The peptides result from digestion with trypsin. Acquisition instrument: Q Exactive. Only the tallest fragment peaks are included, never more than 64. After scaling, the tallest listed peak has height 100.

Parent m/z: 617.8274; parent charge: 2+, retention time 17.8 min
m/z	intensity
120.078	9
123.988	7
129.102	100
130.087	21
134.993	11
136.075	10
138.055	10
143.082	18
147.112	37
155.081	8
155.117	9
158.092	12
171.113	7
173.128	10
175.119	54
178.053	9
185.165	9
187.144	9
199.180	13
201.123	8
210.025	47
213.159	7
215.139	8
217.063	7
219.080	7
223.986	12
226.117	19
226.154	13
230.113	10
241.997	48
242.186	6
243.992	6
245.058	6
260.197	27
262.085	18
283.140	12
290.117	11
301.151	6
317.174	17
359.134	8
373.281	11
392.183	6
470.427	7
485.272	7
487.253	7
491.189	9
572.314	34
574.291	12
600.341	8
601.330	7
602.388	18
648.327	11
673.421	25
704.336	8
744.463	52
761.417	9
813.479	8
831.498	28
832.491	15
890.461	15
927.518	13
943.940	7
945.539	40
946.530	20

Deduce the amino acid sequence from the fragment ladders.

In neutral form, the 2+ precursor at m/z 617.8274 has a mass of 1233.640 Da.

For the y series, read from the C-terminus and start from water plus a proton (19.018):
y1 147.112: +128.094 = K
y2 260.197: +113.085 = L/I
y3 373.281: +113.084 = L/I
y5 602.388: +229.107 = possibly Q + T (order not shown)
y6 673.421: +71.033 = A
y7 744.463: +71.042 = A
y8 831.498: +87.035 = S
y9 945.539: +114.041 = N
Difference between MH+ and the last y ion: 289.11 = an unassigned stretch

b-ion ladder, read starting at the N-terminus, from a single proton (1.007):
b2 143.082: +142.075 = possibly A + A
b3 290.117: +147.035 = M(+15.99)
b5 491.189: +201.072 = possibly N + S (order not shown)

Partial sequence: <142.075>M(ox)NSAA<229.107>LLK. L stands for leucine or isoleucine, which have the same mass.

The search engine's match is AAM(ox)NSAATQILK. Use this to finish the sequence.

Gap 142.075 -> AA (142.074)
Gap 229.107 -> TQ (229.106)
Peptide mass: 1233.639 Da (calculated).

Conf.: firm, 99%
Matched peaks: 147.112 y1 | 260.197 y2 | 373.281 y3 | 602.388 y5 | 673.421 y6 | 744.463 y7 | 831.498 y8 | 945.539 y9 | 143.082 b2 | 290.117 b3 | 491.189 b5 | 129.102 y1-H2O | 130.087 y1-NH3 | 242.186 y2-H2O | 813.479 y8-H2O | 927.518 y9-H2O | 226.117 b3-CH4SO | 230.113 internal SAA | 283.140 internal ATQ-H2O | 301.151 internal ATQ